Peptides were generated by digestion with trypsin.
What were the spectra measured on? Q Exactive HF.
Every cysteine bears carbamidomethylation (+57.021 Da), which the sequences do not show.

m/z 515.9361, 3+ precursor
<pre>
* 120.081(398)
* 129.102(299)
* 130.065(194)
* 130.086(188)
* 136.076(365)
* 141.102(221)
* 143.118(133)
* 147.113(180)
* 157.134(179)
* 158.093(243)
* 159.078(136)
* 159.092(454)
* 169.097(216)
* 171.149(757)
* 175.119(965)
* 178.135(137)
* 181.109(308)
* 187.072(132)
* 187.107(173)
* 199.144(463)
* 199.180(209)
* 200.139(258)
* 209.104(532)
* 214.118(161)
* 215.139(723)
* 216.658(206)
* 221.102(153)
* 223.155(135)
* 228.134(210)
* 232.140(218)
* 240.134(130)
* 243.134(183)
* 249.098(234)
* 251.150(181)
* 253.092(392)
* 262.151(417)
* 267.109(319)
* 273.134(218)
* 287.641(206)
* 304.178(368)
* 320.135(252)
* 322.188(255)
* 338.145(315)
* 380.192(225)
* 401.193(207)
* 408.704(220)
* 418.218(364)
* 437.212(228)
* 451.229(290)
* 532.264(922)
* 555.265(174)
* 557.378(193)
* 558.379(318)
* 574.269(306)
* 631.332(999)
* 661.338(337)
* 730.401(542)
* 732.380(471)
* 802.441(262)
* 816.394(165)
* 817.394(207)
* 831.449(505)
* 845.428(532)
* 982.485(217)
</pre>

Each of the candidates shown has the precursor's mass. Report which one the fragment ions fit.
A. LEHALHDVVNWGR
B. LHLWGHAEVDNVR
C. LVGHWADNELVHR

LEHALHDVVNWGR (A).

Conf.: 0.99
Fragment matches: 158.093 y_1-NH3; 159.092 imm W; 175.119 y_1; 215.139 a_2; 232.140 y_2; 243.134 b_2; 320.135 internal-EHA-H2O; 322.188 internal-HAL; 338.145 internal-EHA; 380.192 b_3; 401.193 y_3-NH3; 408.704 b_7++; 418.218 y_3; 437.212 internal-ALHD; 451.229 b_4; 532.264 y_4; 631.332 y_5; 730.401 y_6; 816.394 b_7; 845.428 y_7; 982.485 y_8